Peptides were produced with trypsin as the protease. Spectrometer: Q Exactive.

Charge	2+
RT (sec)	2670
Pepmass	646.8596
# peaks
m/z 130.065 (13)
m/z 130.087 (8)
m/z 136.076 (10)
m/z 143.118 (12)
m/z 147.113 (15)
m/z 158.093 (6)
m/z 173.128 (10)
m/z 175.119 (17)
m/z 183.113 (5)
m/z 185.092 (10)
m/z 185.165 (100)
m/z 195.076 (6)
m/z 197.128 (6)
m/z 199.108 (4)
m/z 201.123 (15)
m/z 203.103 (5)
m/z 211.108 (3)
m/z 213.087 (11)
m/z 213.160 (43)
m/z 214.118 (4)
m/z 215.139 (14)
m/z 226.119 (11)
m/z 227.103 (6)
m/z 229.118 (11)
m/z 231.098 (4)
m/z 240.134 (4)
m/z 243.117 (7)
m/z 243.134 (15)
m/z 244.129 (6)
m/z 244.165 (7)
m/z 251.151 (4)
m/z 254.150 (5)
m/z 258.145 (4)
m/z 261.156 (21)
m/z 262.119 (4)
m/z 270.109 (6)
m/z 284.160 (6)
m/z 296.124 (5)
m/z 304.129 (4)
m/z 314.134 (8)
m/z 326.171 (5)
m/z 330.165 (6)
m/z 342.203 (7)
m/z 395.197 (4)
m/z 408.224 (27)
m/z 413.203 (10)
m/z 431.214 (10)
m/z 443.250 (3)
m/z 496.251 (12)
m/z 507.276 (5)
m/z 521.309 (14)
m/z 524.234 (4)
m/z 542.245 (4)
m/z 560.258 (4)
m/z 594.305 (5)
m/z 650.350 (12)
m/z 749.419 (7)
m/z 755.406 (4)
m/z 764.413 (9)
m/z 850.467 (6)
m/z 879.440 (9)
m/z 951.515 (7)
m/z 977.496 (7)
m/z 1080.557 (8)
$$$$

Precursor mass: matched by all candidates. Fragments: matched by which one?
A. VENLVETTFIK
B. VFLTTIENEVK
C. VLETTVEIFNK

The answer is VLETTVEIFNK, option C. Matched b and y ions by option: 2 for A, 1 for B and 12 for C.

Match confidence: almost certain
Ion assignments: {"y1": 147.113, "y2": 261.156, "y3": 408.224, "y4": 521.309, "y5": 650.350, "y6": 749.419, "y7": 850.467, "y8": 951.515, "y9": 1080.557, "b2": 213.160, "b3": 342.203, "b4": 443.250, "y1-NH3": 130.087, "y2-NH3": 244.129, "a2": 185.165, "int(TV-CO)": 173.128, "int(TV-H2O)": 183.113, "int(TT-H2O)": 185.092, "int(TV)": 201.123, "int(TT)": 203.103, "int(VE-H2O)": 211.108, "int(ET-H2O)": 213.087, "int(LE-CO)": 215.139, "int(VE)": 229.118, "int(ET)": 231.098, "int(LE)": 243.134, "int(FN)": 262.119, "int(TVE)": 330.165, "int(ETTV)": 431.214}